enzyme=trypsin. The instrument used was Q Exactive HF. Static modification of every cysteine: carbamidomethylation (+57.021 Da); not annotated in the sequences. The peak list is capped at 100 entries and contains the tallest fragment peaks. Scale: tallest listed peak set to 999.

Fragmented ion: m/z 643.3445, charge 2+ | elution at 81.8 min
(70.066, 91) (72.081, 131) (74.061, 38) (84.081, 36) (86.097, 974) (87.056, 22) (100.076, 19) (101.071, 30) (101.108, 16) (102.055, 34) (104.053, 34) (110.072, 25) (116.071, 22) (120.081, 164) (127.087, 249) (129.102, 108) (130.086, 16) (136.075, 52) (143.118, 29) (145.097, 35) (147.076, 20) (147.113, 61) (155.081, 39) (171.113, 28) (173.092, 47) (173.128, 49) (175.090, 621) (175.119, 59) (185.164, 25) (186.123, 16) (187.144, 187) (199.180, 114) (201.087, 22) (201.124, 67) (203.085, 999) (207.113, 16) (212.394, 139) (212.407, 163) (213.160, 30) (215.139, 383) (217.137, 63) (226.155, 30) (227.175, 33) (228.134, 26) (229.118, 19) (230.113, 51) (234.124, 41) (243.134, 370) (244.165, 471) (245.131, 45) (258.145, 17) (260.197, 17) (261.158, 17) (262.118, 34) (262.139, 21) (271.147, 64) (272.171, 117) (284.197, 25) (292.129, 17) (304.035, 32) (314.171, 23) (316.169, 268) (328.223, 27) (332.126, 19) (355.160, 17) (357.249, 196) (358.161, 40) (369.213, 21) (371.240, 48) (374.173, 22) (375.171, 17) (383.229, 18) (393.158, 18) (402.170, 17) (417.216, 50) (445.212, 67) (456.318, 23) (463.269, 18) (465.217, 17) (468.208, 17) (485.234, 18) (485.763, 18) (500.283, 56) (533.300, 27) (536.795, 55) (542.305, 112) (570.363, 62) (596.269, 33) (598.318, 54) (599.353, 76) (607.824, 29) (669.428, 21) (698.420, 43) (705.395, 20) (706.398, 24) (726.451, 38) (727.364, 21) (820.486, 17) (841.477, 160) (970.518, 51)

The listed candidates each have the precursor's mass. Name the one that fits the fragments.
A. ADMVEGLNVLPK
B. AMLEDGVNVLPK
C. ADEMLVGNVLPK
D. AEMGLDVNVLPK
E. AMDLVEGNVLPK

Best fit: B
b and y ions that find a matching peak: 6 for A, 15 for B, 7 for C, 9 for D and 8 for E.

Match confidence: near certain, 99%
What each peak is: immonium P (70.066) | immonium V (72.081) | immonium K-NH3 (84.081) | immonium L/I (86.097) | immonium N (87.056) | immonium K (101.108) | immonium E (102.055) | immonium M (104.053) | y_1-H2O+ (129.102) | y_1-NH3+ (130.086) | y_1+ (147.113) | a_2+ (175.090) | internal VL-CO (185.164) | b_2+ (203.085) | internal VL (213.160) | internal ML-CO (217.137) | y_2-H2O+ (226.155) | internal LE (243.134) | y_2+ (244.165) | internal ML (245.131) | b_3+ (316.169) | y_3+ (357.249) | internal LED (358.161) | internal MLE (374.173) | a_4+ (417.216) | b_4+ (445.212) | y_4+ (456.318) | y_9++ (485.763) | y_10-H2O++ (533.300) | y_10++ (542.305) | y_5+ (570.363) | y_11++ (607.824) | y_6+ (669.428) | y_7+ (726.451) | y_8+ (841.477) | y_9+ (970.518)
Probably mixed in: TILNM[Oxidation]VVEVPR, charge 2, m/z 643.86; its peaks: y_1+ (175.119) | b_2+ (215.139) | y_2+ (272.171) | b_3+ (328.223) | y_3+ (371.240) | y_4+ (500.283) | y_5+ (599.353) | y_6+ (698.420)